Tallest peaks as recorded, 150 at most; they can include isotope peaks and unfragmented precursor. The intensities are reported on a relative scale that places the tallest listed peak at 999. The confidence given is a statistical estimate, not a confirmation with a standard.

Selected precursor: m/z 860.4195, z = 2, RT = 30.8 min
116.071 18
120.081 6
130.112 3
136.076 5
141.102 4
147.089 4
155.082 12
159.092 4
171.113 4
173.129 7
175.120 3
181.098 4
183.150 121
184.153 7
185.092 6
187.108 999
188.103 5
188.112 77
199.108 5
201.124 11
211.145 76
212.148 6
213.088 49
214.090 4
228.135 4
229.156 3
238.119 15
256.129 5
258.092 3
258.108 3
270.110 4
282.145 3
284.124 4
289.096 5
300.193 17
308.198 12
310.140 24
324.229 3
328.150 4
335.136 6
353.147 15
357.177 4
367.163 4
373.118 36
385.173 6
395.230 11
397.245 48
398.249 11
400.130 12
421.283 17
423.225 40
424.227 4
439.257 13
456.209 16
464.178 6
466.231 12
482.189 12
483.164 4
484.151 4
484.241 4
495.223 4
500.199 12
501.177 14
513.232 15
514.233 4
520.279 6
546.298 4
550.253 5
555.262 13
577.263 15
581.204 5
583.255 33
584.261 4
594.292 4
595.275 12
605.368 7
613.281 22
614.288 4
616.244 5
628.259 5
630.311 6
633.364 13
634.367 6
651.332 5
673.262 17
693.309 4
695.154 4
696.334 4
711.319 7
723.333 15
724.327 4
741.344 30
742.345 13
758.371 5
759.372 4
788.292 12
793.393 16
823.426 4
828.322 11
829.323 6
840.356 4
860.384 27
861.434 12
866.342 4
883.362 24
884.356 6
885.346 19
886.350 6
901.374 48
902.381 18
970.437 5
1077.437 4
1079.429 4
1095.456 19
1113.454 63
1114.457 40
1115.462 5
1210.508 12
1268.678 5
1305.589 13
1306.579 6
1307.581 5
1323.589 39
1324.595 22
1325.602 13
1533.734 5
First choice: LDGPTEQC(+57.02)PDPLPLPA (confident)
Mods: carbamidomethylation on C8
Molecular formula: C75H118N18O26S
Calculated monoisotopic mass: 1718.8185 Da
Precursor mass error: +3.4 ppm
Share of listed intensity explained: 80%
From protein: Mucin-5B (MUC5B, Q9HC84)
Observed mass: 1718.824 Da
Annotated peaks: 187.108 = y2, 183.150 = int(PL-CO), 188.112 = y2 M+1, 211.145 = int(PL), 1113.454 = b10, 213.088 = int(PD), 901.374 = b8, 397.245 = y4, 423.225 = int(PDPL), 1114.457 = b10 M+1, 1323.589 = b12, 373.118 = int(C(+57.02)PD), 741.344 = b7, 883.362 = b8-H2O, 310.140 = int(PDP), 1324.595 = b12 M+1, 613.281 = b6, 902.381 = b8 M+1, 300.193 = y3, 421.283 = int(PLPL), 456.209 = int(PTEQ), 723.333 = b7-H2O, 238.119 = int(GPT-H2O), 501.177 = int(QC(+57.02)PD), 633.364 = int(PDPLPL), 1325.602 = b12 M+2, 1305.589 = b12-H2O, 742.345 = b7 M+1, 595.275 = b6-H2O, 155.082 = int(GP), 308.198 = int(PLP), 466.231 = b5-H2O, 1210.508 = b11, 201.124 = a2, 398.249 = y4 M+1, 184.153 = int(PL-CO) M+1, 520.279 = int(PDPLP), 185.092 = int(PD-CO), 212.148 = int(PL) M+1, 634.367 = int(PDPLPL) M+1, 385.173 = int(GPTE), 199.108 = int(PT), 616.244 = int(PTEQC(+57.02)), 1533.734 = b14, 289.096 = int(QC(+57.02)), 1115.462 = b10 M+2, 256.129 = int(GPT), 484.241 = b5, 270.110 = int(DGP), 614.288 = b6 M+1, 171.113 = int(PT-CO), 214.090 = int(PD) M+1, 181.098 = int(PT-H2O), 424.227 = int(PDPL) M+1, 328.150 = int(PTE), 258.092 = int(C(+57.02)P), 324.229 = int(LPL), 258.108 = int(EQ)

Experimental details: Sampled organism(s): Homo sapiens. Conditions of this sample: material: sputum. Proteins were proteolysed with trypsin. The instrument used was Q Exactive HF.